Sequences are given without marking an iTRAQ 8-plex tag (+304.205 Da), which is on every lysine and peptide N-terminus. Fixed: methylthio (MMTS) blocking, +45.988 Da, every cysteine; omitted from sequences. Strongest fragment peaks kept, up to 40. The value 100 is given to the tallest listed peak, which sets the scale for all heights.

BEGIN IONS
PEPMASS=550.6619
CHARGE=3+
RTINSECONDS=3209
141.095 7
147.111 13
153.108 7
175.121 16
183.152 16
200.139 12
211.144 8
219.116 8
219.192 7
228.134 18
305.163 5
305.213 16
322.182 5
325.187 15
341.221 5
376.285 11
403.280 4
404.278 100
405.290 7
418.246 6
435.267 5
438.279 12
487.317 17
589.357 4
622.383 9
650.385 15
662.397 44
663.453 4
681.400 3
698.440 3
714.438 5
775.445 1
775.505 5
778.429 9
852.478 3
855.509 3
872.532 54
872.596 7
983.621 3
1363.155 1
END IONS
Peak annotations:
y1	175.121
y2	322.182
y3	435.267
y5	662.397
y7	872.532
b1	404.278
b3	650.385
b4	778.429
y2-NH3	305.163
y3-NH3	418.246
y7-NH3	855.509
b2-CH4SO	487.317
b4-CH4SO	714.438
a1	376.285
a3	622.383
int. VQ-CO	200.139
int. PI	211.144
int. VQ	228.134
int. VQP	325.187
tag ion	305.213
Interpretation: VM[Oxidation]VQPINLIFR [firm, 99%]
Elemental formula: C69[13C]7H128N19[15N]O18S
Theoretical neutral mass: 1648.9641 Da
Error: -0.2 ppm
Intensity explained: 76%
Cleavages seen: 7 of 10
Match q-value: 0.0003
Measured neutral mass: 1648.964 Da

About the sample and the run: Material from Homo sapiens was analysed. The sample: strain: Calu-3; material: cells. Enzyme used for proteolysis: trypsin. The experiment used TripleTOF 5600 as its mass spectrometer.